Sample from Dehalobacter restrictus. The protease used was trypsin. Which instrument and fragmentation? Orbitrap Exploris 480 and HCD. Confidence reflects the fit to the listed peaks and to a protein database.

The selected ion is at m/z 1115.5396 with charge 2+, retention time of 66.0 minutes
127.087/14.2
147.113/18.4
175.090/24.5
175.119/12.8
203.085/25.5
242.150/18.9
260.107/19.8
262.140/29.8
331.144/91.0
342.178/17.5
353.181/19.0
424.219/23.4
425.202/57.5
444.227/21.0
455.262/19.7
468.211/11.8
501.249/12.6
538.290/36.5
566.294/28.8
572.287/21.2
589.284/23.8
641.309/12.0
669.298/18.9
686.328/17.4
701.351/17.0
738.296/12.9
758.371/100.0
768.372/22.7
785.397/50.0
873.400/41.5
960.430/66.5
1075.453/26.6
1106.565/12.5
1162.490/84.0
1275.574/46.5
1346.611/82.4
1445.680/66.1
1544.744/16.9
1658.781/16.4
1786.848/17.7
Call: AMQLGANVVALSDSN[Deamidated]GYIYDK
Assignment confidence: 99%
Modified residues: deamidation on N15
Calculated mass: 2229.0623 Da
Share of listed intensity explained: 85%
Cleavages seen: 19 of 20
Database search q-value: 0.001
From protein: Glutamate dehydrogenase (GQ588_12140, A0A857DL77)
Protein positions: 248-268
Labelled peaks: y1 147.113, a2 175.090, b2 203.085, internal-QL 242.150, internal-MQ 260.107, y2 262.140, b3 331.144, internal-GANV 342.178, y3 425.202, b4 444.227, b5 501.249, y4 538.290, b6 572.287, b7-NH3 669.298, b7 686.328, y5 701.351, y6 758.371, b8-NH3 768.372, b8 785.397, y7 873.400, y8 960.430, y9 1075.453, y10 1162.490, y11 1275.574, y12 1346.611, y13 1445.680, y14 1544.744, y15 1658.781, y17 1786.848